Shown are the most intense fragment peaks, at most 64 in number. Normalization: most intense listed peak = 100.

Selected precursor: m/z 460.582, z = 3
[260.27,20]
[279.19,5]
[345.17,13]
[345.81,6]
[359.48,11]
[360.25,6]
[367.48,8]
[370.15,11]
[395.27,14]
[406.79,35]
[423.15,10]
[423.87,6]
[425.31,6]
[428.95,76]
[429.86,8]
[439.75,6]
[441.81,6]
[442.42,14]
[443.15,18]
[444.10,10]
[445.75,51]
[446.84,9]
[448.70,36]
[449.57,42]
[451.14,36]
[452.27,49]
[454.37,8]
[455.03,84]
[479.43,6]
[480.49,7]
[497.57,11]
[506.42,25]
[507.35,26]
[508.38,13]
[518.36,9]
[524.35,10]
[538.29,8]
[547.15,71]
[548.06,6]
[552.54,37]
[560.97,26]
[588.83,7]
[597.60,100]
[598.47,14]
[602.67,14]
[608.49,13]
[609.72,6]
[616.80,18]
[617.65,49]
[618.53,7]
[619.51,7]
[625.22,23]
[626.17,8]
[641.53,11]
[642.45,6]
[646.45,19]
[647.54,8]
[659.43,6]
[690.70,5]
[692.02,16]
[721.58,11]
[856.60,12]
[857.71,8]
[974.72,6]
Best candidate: WTVHPLQEELK
Confidence: almost certain, 99%
Other contenders: none
Elemental formula: C64H98N16O18
Calculated monoisotopic mass: 1378.7245 Da
Matched intensity: 35%
Backbone bonds with an ion: 8 of 10
Measured neutral mass: 1378.724 Da
Peak identities: 260.27 is y2, 428.95 is y7^2+, 497.57 is y8^2+, 518.36 is y4, 524.35 is b4, 547.15 is y9^2+, 560.97 is b9^2+, 597.60 is y10^2+, 608.49 is b10-H2O^2+, 617.65 is b10^2+, 646.45 is y5, 647.54 is y5 iso1, 856.60 is y7, 857.71 is y7 iso1

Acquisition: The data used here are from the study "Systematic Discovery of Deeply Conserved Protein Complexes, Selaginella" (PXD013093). Origin (species): Selaginella moellendorffii. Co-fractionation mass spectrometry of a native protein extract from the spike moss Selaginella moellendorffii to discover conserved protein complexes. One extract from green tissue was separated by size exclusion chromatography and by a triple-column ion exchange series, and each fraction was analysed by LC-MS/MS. The digesting enzyme was trypsin. The peptides were measured on Orbitrap Fusion Lumos. Fragment tolerance: 0.5 m/z.